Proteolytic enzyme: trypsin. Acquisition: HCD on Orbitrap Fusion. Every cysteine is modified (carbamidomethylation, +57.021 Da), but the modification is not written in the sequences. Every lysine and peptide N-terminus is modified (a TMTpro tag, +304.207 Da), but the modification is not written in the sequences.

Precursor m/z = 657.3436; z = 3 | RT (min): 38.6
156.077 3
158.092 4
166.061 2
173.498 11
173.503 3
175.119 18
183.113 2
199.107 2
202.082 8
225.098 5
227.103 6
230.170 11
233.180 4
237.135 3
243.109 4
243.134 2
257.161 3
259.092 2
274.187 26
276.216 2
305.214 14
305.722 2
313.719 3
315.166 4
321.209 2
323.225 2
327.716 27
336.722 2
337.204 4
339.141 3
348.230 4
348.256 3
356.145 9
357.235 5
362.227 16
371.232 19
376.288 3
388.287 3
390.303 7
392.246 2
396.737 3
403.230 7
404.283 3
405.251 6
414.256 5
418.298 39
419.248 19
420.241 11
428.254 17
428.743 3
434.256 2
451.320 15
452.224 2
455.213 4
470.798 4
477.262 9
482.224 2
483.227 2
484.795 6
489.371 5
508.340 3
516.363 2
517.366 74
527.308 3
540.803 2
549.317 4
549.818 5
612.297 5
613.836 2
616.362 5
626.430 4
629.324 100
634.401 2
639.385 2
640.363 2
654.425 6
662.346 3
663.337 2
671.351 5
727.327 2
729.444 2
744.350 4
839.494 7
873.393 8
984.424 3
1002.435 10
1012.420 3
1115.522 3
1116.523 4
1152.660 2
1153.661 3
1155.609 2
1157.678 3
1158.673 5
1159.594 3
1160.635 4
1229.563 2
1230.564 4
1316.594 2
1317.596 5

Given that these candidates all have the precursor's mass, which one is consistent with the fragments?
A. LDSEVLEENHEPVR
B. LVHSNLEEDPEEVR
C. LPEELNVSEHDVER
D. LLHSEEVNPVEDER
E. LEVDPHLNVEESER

B, i.e. LVHSNLEEDPEEVR. b and y ions with a match: 3 for A, 22 for B, 3 for C, 4 for D and 2 for E.

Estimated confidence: 99%
Explained peaks: 158.092 y1-NH3, 175.119 y1, 199.107 int PE-CO, 202.082 int SN, 225.098 int HS, 227.103 int PE, 237.135 int VH, 243.134 int LE, 257.161 y2-NH3, 259.092 int EE, 274.187 y2, 305.214 intact tag, 315.166 y5^2, 327.716 b3^2, 339.141 int HSN, 356.145 int PEE, 362.227 b4-H2O^2, 371.232 b4^2, 390.303 a1, 403.230 y3, 418.298 b1, 419.248 b5-H2O^2, 428.254 b5^2, 452.224 int HSNL, 455.213 int PEEV, 484.795 b6^2, 489.371 a2, 517.366 b2, 540.803 b7-NH3^2, 549.317 b7^2, 549.818 b7^2 M+1, 612.297 y5-NH3, 613.836 b8^2, 626.430 a3, 629.324 y5, 654.425 b3, 662.346 b9-H2O^2, 671.351 b9^2, 727.327 y12^2, 744.350 y6, 873.393 y7, 984.424 y8-H2O, 1002.435 y8, 1115.522 y9, 1116.523 y9 M+1, 1229.563 y10, 1316.594 y11